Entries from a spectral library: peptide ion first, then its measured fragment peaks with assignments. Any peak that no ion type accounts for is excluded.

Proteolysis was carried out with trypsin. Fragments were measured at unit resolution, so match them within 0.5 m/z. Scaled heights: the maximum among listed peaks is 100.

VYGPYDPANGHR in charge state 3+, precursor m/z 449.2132
175.08 2 y1
235.15 13 a2
263.17 6 b2
326.23 8 y6^2
483.22 3 y4
513.98 9 y9^2
542.34 100 y10^2
623.84 13 y11^2
651.42 7 y6
695.41 3 b6
Confidence: 99%